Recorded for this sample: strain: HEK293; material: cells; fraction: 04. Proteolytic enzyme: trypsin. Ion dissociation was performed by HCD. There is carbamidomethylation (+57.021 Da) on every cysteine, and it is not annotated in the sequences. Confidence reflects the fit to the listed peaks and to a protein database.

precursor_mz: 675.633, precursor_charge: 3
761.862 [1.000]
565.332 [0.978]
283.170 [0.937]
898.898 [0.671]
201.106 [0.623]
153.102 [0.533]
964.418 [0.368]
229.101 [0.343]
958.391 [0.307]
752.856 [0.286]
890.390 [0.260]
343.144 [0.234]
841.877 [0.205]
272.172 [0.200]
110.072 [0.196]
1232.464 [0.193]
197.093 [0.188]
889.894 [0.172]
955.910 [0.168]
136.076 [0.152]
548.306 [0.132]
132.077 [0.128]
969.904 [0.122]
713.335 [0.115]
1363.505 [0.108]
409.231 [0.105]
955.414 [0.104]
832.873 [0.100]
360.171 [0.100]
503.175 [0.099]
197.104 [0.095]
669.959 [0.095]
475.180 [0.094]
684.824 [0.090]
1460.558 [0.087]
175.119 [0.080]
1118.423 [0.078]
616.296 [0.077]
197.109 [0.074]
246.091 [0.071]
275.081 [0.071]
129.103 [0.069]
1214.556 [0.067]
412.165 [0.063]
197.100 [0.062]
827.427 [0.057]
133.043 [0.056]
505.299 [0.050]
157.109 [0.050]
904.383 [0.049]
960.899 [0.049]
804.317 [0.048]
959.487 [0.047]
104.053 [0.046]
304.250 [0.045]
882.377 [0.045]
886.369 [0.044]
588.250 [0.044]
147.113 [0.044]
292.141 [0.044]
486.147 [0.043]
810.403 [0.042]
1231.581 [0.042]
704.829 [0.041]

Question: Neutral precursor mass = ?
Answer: With 1.00728 as the proton mass, (m/z − 1.00728) × 3 = 2023.877 Da.

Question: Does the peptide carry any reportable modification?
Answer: No.

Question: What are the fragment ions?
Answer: y(1) = 175.119 | y(2) = 272.172 | y(4) = 565.332 | y(4)^2+ = 283.170 | y(6) = 827.427 | y(9) = 1231.581 | y(9)^2+ = 616.296 | y(10)^2+ = 684.824 | y(11)^2+ = 713.335 | y(12)^2+ = 761.862 | y(13)^2+ = 841.877 | y(14)^2+ = 898.898 | y(15)^2+ = 964.418 | b(2) = 229.101 | b(3) = 343.144 | b(4) = 503.175 | b(12) = 1460.558 | y(1)-H2O = 157.109 | y(4)-NH3 = 548.306 | y(6)-NH3 = 810.403 | y(9)-NH3 = 1214.556 | y(11)-NH3^2+ = 704.829 | y(12)-H2O^2+ = 752.856 | y(13)-H2O^2+ = 832.873 | y(14)-H2O^2+ = 889.894 | y(14)-NH3^2+ = 890.390 | y(15)-H2O^2+ = 955.414 | y(15)-NH3^2+ = 955.910 | b(4)-NH3 = 486.147 | a(2) = 201.106 | a(4) = 475.180 | parent-NH3^3+ = 669.959 | MN internal = 246.091 | NC internal = 275.081 | PGH internal = 292.141 | imm M = 104.053 | imm H = 110.072 | imm C(cam) = 133.043

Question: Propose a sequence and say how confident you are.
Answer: PMNCPGHCLMFDHRPR - confident, 99%